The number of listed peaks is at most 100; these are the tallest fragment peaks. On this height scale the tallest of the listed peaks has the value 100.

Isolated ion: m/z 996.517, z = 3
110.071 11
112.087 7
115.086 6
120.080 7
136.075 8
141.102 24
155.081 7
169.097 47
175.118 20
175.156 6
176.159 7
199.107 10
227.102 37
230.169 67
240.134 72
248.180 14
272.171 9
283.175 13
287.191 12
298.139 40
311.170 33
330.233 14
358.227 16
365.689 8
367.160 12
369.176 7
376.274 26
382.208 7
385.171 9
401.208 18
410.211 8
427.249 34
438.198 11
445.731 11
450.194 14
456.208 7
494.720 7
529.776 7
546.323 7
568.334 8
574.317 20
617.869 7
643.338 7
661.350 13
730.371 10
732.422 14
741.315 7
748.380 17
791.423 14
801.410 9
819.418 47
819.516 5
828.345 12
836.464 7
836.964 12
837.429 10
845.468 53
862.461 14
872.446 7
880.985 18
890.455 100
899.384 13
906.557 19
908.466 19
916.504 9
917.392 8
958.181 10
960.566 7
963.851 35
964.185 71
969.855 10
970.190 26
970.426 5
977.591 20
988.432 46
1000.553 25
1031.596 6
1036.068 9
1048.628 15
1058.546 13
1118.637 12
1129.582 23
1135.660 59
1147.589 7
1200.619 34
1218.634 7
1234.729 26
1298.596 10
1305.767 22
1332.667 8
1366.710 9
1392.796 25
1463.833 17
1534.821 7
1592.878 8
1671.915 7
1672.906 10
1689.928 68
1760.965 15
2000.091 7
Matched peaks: 376.274 (y1 +K[TMT6plex]) | 819.516 (y5) | 906.557 (y6 +S) | 977.591 (y7 +A) | 1048.628 (y8 +A) | 1135.660 (y9 +S) | 568.334 (y9^2) | 1234.729 (y10 +V) | 617.869 (y10^2) | 1305.767 (y11 +A) | 1392.796 (y12 +S) | 1463.833 (y13 +A) | 732.422 (y13^2) | 1592.878 (y14 +E) | 1689.928 (y15 +P) | 845.468 (y15^2) | 1760.965 (y16 +A) | 880.985 (y16^2) | 916.504 (y17^2 +A) | 2000.091 (y19 +PA) | 1000.553 (y19^2) | 1036.068 (y20^2 +A) | 287.191 (b1 +[TMT6plex]-G) | 358.227 (b2 +A) | 917.392 (b7) | 988.432 (b8 +A) | 1298.596 (b12) | 960.566 (y7-17) | 1031.596 (y8-17) | 1118.637 (y9-17) | 1671.915 (y15-18) | 1672.906 (y15-17) | 836.464 (y15-18^2) | 427.249 (b3-98) | 574.317 (b4-98) | 661.350 (b5-98) | 741.315 (b5-18) | 748.380 (b6-98) | 828.345 (b6-18) | 819.418 (b7-98) | 899.384 (b7-18) | 890.455 (b8-98) | 970.426 (b8-18) | 1058.546 (b10-98) | 1129.582 (b11-98) | 1200.619 (b12-98) | 330.233 (a2) | 963.851 (precursor-98^3) | 141.102 (AP-28 internal) | 169.097 (AP internal) | 199.107 (PE-28 internal) | 227.102 (PE internal) | 240.134 (AAP internal) | 298.139 (APE internal) | 311.170 (AAPA internal) | 369.176 (AAPE internal) | 385.171 (PEAS internal) | 456.208 (PEASA internal) | 112.087 (R-17 immonium) | 120.080 (F immonium) | 230.169 (tag ion) | 836.964 (y15-18^2 iso1) | 964.185 (precursor-98^3 iso1)
Peptide matches:
- [TMT6plex]-GAS[Phospho]FSSAAPAAAPEASAVSAASSSLRK[TMT6plex] | 0.98
Modifications: a TMT 6/10/11-plex tag on the N-terminus, phosphorylation on S3 and a TMT 6/10/11-plex tag on K27
Chemical formula: C119[13C]8H210N33[15N]2O45P
Intensity explained: 79%
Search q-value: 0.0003
Protein: Uncharacterized protein (CHLRE_06g308650v5, A0A2K3DRI4)
Species: Chlamydomonas reinhardtii
Precursor neutral mass: 2986.529 Da
Stretches of unproven order: S3-A7, P9-A10, S23-R26

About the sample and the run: This one is from Chlamydomonas reinhardtii. The sample: method: TMT 6-plex, Q Exactive Plus. The protease here was trypsin. Precursors were fragmented using HCD.